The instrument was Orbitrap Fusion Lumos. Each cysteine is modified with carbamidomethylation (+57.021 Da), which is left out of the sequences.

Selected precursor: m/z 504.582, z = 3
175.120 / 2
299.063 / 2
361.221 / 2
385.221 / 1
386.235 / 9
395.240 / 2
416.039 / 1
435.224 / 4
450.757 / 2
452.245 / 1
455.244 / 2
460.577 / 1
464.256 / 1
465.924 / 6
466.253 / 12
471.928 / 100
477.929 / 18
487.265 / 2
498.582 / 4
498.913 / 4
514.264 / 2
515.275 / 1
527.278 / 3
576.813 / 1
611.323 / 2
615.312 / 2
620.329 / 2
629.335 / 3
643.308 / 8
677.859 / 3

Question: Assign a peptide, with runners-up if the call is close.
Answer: RVEEEKRGS(ph)VSR, 98%

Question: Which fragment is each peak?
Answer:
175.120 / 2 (y1)
299.063 / 2 (?)
361.221 / 2 (y3)
385.221 / 1 (b3)
386.235 / 9 (y7-H3PO4^2)
395.240 / 2 (?)
416.039 / 1 (?)
435.224 / 4 (y7^2)
450.757 / 2 (y8-H3PO4^2)
452.245 / 1 (?)
455.244 / 2 (?)
460.577 / 1 (?)
464.256 / 1 (b7^2)
465.924 / 6 (?)
466.253 / 12 (?)
471.928 / 100 (precursor-H3PO4^3)
477.929 / 18 (?)
487.265 / 2 (y5-H3PO4)
498.582 / 4 (precursor-H2O^3)
498.913 / 4 (precursor-NH3^3)
514.264 / 2 (b4)
515.275 / 1 (y9-H3PO4^2)
527.278 / 3 (b9-H3PO4^2)
576.813 / 1 (b10-H3PO4^2)
611.323 / 2 (?)
615.312 / 2 (a5)
620.329 / 2 (b11-H3PO4^2)
629.335 / 3 (y11-H3PO4^2)
643.308 / 8 (b5)
677.859 / 3 (?)

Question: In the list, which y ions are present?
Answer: y1, y3 and y7.

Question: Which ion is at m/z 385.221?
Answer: That peak, m/z 385.221, is b3: the first 3 residues (RVE), charge 1+.

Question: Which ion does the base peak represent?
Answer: mz=471.928; ion=precursor-H3PO4^3; description=the whole peptide after loss of phosphoric acid

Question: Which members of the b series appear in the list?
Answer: b3, b4, b5 and b7.